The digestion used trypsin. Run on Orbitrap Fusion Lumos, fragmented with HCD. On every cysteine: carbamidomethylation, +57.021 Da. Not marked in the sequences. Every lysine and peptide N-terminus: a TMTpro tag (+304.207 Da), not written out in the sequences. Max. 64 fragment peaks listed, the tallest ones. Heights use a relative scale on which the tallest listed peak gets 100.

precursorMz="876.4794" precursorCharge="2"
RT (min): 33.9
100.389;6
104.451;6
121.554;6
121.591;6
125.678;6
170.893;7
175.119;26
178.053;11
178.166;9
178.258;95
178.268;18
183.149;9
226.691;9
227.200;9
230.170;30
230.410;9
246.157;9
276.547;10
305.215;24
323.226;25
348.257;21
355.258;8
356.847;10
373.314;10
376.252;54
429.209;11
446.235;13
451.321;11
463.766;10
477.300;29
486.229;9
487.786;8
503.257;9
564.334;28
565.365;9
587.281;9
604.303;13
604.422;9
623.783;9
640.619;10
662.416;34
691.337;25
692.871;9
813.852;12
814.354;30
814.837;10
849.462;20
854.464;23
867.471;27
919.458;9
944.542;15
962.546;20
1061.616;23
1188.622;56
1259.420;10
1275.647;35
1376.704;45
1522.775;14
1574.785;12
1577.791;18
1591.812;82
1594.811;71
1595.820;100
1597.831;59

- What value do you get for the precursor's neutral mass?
  It comes to 1750.944 Da, via (m/z − 1.00728) × 2.

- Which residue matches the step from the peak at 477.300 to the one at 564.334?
  Difference 87.034, in line with serine (S) (residue mass 87.032).

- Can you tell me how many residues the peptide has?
  A total of 15 residues.

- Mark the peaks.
  y1 at 175.119; y4 at 446.235; y5 at 503.257; y6 at 604.303; y7 at 691.337; y12 at 1188.622; y13 at 1275.647; y14 at 1376.704; b1 at 376.252; b2 at 477.300; b3 at 564.334; b6 at 849.462; b7 at 962.546; b8 at 1061.616; y4-17 at 429.209; y5-17 at 486.229; y6-17 at 587.281; b7-18 at 944.542; a1 at 348.257; p-18^2+ at 867.471; intact tag at 305.215

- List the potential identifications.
  * ATSPSTLVSTGPSSR: 99%

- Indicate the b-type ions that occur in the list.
  b1, b2, b3, b6, b7 and b8.